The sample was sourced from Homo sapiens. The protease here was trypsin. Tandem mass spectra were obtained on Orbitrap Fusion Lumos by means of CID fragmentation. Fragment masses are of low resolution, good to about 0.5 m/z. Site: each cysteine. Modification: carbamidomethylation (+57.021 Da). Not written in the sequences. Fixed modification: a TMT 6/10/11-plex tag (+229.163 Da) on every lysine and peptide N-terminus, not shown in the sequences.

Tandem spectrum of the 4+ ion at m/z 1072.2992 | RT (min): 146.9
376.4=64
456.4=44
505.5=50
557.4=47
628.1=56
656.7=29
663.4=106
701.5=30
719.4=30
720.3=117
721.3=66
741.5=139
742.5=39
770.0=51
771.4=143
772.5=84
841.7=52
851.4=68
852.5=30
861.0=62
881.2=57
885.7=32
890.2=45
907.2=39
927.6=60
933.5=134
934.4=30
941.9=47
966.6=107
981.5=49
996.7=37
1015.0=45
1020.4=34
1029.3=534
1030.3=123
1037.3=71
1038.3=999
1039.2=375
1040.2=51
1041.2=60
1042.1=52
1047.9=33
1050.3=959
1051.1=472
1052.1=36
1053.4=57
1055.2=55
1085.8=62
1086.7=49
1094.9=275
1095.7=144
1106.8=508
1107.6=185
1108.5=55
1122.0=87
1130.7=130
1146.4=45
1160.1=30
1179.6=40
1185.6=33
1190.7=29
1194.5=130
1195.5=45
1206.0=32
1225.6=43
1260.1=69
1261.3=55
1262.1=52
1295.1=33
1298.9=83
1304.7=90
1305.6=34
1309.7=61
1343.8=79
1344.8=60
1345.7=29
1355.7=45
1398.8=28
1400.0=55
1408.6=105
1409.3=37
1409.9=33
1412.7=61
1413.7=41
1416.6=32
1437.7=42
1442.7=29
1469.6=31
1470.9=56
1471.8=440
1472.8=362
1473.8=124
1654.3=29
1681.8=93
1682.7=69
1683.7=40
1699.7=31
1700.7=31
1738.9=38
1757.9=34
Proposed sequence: IISLDPSDCLQPLSMQALPAQPESLCIVEMGGTEK [90%]
PTMs: only the fixed ones
Intensity explained: 47%
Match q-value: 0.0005
Protein's organism: Homo sapiens
Measured neutral mass: 4285.168 Da
Order taken from the database: I1-I2, S3-D5, P6-L10, P12-M15, Q16-A17, P19-A20, Q21-P22, E23-E29, G32-E34
Peak assignments: 376.4: y1 | 456.4: b2 | 663.4: y4 | 720.3: y5 | 721.3: y5 isotope | 771.4: b5 | 772.5: b5 isotope | 851.4: y6 | 852.5: y6 isotope | 927.6: a7 | 1038.3: y17 2+ | 1050.3: b17 2+ | 1094.9: y18 2+ | 1106.8: b18 2+ | 1190.7: b20 2+ | 1194.5: y20 2+ | 1343.8: b10 | 1344.8: b10 isotope | 1408.6: y24 2+ | 1471.8: b11 | 1472.8: b11 isotope | 1681.8: y13 | 1682.7: y13 isotope